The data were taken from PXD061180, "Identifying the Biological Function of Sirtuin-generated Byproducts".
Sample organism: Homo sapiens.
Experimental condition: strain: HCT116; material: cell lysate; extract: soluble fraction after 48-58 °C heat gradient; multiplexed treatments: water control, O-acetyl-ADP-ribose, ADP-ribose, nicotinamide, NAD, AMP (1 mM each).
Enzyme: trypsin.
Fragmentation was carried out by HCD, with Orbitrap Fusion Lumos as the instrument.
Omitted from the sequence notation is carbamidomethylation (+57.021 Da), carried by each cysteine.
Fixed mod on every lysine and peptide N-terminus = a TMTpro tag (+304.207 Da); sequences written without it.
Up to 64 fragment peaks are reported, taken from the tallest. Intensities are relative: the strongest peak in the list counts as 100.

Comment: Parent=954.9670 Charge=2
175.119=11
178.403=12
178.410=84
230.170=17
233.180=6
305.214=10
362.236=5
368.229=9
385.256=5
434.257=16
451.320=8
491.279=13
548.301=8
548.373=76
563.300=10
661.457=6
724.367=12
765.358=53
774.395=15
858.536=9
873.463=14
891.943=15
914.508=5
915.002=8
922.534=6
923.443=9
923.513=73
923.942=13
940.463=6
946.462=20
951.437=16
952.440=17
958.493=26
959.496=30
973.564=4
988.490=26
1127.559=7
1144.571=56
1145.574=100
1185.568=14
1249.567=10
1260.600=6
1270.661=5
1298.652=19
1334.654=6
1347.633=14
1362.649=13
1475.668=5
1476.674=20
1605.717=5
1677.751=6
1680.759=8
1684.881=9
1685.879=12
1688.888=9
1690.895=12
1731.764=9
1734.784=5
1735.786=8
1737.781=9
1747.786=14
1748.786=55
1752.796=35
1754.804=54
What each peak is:
1144.57: y11+
765.36: b4+
959.50: y10+ isotope
958.49: y10+
952.44: b5+ isotope
434.26: b1+
951.44: b5+
175.12: y1+
563.30: b2+
305.21: cleaved tag
923.44: a5+
368.23: y3-NH3+
1475.67: y14+
385.26: y3+
Suggested sequence: EESDWPASGSSSPLR
Confidence: 90%
Close rivals: -
Modifications: only the fixed ones
Elemental formula: C75[13C]7H126N20[15N]2O30
Theoretical neutral mass: 1907.9186 Da
Precursor mass error: +0.5 ppm
Intensity explained: 23%
Backbone bonds with an ion: 6 of 14
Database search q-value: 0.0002
Species: Homo sapiens
Precursor neutral mass: 1907.919 Da
Residues the ladder does not order: S3-D4, P6-S12, P13-L14